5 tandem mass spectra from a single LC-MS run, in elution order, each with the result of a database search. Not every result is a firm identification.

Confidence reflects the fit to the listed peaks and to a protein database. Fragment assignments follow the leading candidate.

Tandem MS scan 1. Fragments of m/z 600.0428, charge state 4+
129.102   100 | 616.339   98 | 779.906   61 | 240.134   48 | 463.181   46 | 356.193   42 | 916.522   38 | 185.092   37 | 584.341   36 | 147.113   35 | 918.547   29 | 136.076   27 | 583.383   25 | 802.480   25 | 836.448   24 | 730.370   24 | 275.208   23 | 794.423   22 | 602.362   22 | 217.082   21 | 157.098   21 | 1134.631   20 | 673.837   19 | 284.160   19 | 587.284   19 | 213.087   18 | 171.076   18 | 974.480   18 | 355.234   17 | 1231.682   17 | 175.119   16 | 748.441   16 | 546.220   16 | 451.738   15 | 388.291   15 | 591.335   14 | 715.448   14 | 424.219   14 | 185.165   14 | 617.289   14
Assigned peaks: 129.102 [y1-H2O], 136.076 [imm(Y)], 147.113 [y1], 240.134 [b2-H2O], 275.208 [y2], 388.291 [y3], 424.219 [b4-H2O], 463.181 [int. PSYD], 584.341 [y11-CH4SO 2+], 587.284 [b5-H2O], 616.339 [y11 2+], 748.441 [y6], 779.906 [y14-H2O 2+], 918.547 [y8], 1134.631 [y10], 1231.682 [y11]
Peptide: EKPSYDTETDPSEGLM(ox)NVLKK
Estimated probability: 0.90
Other possibilities: none in contention
Backbone bonds with an ion: 7 of 20
Order not shown by the fragments: E1-D10, S12-E13, G14-L15, M16-V18

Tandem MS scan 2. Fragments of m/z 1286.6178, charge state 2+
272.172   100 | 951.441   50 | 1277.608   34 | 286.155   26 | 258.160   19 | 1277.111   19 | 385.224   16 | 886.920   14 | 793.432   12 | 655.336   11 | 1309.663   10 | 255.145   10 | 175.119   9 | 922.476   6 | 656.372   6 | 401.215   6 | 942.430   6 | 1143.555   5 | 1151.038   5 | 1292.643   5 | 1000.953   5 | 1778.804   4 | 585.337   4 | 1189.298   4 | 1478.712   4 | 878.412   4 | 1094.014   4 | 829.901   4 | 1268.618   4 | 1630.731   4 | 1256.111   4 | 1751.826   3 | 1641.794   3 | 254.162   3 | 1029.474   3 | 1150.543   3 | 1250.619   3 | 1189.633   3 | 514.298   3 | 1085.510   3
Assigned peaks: 175.119 [y1], 254.162 [y2-H2O], 255.145 [y2-NH3], 258.160 [a2], 272.172 [y2], 286.155 [b2], 385.224 [b3], 401.215 [y3], 514.298 [y4], 585.337 [y5], 655.336 [y12 2+], 656.372 [y6], 793.432 [y7], 829.901 [y15 2+], 878.412 [y16-NH3 2+], 886.920 [y16 2+], 922.476 [y8], 942.430 [y17-H2O 2+], 951.441 [y17 2+], 1029.474 [b19 2+], 1094.014 [y20 2+], 1150.543 [b21 2+], 1151.038 [b21 2+ isotope], 1277.111 [parent-H2O 2+], 1277.608 [parent-NH3 2+], 1292.643 [y12-NH3], 1309.663 [y12], 1478.712 [y14-NH3], 1778.804 [b16]
Peptide: WVVIGDENYGEGSSREHAALEPR selected as M+1
Estimated probability: 0.90
Other possibilities: none in contention
Backbone bonds with an ion: 14 of 22
Order not shown by the fragments: W1-V2, I4-D6, Y9-E11, G12-R15

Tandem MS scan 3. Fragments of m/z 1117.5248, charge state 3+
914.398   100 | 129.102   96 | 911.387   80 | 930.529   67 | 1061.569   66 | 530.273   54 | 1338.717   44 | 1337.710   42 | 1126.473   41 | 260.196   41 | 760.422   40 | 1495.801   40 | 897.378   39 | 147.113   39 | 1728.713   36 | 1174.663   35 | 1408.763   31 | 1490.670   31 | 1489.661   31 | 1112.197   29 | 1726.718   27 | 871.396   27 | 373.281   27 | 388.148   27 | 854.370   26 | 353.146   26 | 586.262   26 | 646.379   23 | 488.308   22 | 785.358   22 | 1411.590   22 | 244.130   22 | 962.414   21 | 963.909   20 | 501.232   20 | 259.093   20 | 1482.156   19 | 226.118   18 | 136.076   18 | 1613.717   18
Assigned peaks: 129.102 [y1-H2O], 136.076 [imm(Y)], 147.113 [y1], 259.093 [int. EE], 260.196 [y2], 373.281 [y3], 388.148 [int. NSAD], 488.308 [y4], 646.379 [y6], 760.422 [y7], 854.370 [b7-NH3], 871.396 [b7], 930.529 [y9], 1061.569 [y10], 1174.663 [y11], 1337.710 [y12], 1338.717 [y12 isotope], 1408.763 [y13], 1489.661 [b27 2+], 1495.801 [y14]
Peptide: QREEQAEPDGTEEADK(ac)SAYLMGLNSADLLK
Estimated probability: 0.80
Other possibilities: (ac)-QREEQAEPDGTEEADKSAYLMGLNSADLLK (0.10)

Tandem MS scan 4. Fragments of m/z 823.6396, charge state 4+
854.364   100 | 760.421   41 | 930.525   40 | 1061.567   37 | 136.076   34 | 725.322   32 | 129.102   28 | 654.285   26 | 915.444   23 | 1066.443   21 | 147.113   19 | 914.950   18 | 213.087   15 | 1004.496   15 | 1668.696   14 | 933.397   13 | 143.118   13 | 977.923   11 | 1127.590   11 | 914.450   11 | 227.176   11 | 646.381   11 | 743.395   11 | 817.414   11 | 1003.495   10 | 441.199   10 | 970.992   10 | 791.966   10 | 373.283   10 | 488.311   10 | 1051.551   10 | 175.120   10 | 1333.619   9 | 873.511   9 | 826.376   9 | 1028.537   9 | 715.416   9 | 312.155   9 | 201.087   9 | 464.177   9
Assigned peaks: 129.102 [y1-H2O], 136.076 [imm(Y)], 147.113 [y1], 201.087 [int. AE], 213.087 [int. PD], 227.176 [int. LL], 373.283 [y3], 488.311 [y4], 646.381 [y6], 654.285 [b5], 725.322 [b6], 743.395 [y7-NH3], 760.421 [y7], 826.376 [a7], 854.364 [b7], 873.511 [y8], 930.525 [y9], 933.397 [b8-H2O], 977.923 [b18 2+], 1061.567 [y10], 1066.443 [b9]
Peptide: (pyro)-QREEQAEPDGTEEADKSAYLMGLNSADLLK
Estimated probability: 0.90
Other possibilities: none in contention
Backbone bonds with an ion: 13 of 29
Order not shown by the fragments: Q1-Q5, P8-D9, G10-A18, Y19-L20, S25-A26

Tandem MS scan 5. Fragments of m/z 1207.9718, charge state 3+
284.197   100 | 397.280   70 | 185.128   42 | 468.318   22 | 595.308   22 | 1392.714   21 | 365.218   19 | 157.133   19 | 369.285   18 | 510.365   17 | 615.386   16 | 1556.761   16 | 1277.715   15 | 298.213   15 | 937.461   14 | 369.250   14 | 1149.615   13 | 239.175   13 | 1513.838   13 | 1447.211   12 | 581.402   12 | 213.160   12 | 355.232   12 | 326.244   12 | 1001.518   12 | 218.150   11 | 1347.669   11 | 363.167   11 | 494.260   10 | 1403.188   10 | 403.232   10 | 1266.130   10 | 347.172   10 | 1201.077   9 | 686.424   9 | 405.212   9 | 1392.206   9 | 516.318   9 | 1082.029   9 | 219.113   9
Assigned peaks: 157.133 [a2], 185.128 [b2], 213.160 [int. LV], 218.150 [y2], 219.113 [int. AF], 284.197 [b3], 298.213 [int. LIA], 326.244 [int. LVL], 347.172 [int. FAQ], 363.167 [int. AQY], 365.218 [y3], 369.285 [a4], 397.280 [b4], 403.232 [int. IAFA], 405.212 [int. QYL], 494.260 [y4], 510.365 [b5], 581.402 [b6], 595.308 [y5], 937.461 [y8], 1001.518 [y17 2+], 1149.615 [y10], 1201.077 [y20-NH3 2+], 1266.130 [y21 2+], 1277.715 [y11], 1347.669 [y22 2+], 1403.188 [y23-NH3 2+], 1447.211 [y24 2+], 1513.838 [y13]
Peptide: ALVLIAFAQYLQQC(cam)PFEDHVKLVNEVTEFAK selected as M+1
Estimated probability: 0.90
Other possibilities: none in contention
Backbone bonds with an ion: 17 of 30
Order not shown by the fragments: A1-L2, A8-Q9, L11-C14, P15-D18, H19-V20, L22-V23, N24-V26, A30-K31

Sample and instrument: This one is from Homo sapiens. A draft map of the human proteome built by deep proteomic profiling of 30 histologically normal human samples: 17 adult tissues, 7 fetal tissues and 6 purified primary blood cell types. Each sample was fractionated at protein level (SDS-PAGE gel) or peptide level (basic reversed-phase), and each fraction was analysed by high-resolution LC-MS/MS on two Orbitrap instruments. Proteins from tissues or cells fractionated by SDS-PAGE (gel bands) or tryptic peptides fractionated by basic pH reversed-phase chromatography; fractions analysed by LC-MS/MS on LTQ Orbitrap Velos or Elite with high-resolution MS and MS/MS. Recorded for this sample: clinical group: histologically normal; time: fetal; material: heart; extract: basic reversed-phase peptide fractionation; method: basic reversed-phase fractionation, LTQ Orbitrap Elite; fraction: 01. Protease for the digest: trypsin. Which fragmentation method? HCD.